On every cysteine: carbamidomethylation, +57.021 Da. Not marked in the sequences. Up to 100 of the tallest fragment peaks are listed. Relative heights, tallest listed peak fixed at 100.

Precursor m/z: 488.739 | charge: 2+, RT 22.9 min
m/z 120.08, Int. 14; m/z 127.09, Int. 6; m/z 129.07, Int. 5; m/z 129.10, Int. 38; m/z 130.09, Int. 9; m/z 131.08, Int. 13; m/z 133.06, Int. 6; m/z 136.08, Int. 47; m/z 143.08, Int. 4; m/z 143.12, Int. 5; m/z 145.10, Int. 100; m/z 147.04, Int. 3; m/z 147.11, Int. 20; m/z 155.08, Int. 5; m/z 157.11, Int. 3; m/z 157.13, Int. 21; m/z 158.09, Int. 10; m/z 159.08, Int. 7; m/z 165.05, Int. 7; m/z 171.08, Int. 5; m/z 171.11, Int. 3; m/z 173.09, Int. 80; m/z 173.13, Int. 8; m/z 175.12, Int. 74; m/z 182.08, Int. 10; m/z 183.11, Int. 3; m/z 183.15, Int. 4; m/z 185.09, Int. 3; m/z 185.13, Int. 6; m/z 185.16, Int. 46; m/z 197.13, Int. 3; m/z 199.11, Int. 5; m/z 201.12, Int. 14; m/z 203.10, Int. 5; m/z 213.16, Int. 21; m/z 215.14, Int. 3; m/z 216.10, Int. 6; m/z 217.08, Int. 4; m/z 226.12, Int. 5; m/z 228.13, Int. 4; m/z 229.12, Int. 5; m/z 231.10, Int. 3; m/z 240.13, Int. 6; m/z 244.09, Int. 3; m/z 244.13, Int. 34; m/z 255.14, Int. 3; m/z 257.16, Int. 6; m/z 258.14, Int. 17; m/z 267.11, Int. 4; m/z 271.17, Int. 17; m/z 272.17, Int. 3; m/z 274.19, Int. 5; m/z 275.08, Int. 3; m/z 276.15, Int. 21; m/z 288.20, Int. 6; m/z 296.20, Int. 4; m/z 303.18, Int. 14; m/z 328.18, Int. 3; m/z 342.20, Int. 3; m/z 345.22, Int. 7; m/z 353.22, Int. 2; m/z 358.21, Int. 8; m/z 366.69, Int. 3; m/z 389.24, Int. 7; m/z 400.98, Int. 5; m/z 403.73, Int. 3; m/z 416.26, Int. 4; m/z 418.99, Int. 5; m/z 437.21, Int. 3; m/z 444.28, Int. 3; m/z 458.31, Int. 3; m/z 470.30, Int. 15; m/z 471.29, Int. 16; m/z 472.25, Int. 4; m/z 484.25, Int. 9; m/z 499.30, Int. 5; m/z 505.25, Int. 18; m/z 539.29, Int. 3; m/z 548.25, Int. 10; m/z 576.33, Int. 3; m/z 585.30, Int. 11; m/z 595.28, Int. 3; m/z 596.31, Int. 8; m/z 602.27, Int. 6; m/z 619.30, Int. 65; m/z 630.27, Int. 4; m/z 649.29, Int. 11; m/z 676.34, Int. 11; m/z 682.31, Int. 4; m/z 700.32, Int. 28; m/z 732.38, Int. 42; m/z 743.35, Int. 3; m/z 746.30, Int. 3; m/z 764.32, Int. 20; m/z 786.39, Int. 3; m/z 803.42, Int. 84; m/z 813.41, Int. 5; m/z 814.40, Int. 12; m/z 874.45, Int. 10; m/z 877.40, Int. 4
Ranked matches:
- VLDTPEM[+15.9949]R - 0.70
- VLDTP[+15.9949]EMR - 0.30
These differ only in where the modification sits.
What each peak is, taking the likeliest candidate: 157.11 -> y1-18, 158.09 -> y1-17, 175.12 -> y1, 185.16 -> a2, 213.16 -> b2, 328.18 -> b3, 484.25 -> y4-64, 548.25 -> y4, 585.30 -> y5-64, 649.29 -> y5, 700.32 -> y6-64, 764.32 -> y6, 813.41 -> y7-64, 877.40 -> y7

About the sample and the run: The biological material was derived from Mus musculus. Sample conditions: strain: C57BL/6J; material: quadriceps muscle; extract: multiplexed kinase inhibitor bead enrichment. Peptides were produced with trypsin as the protease. Acquired on Q Exactive HF with HCD.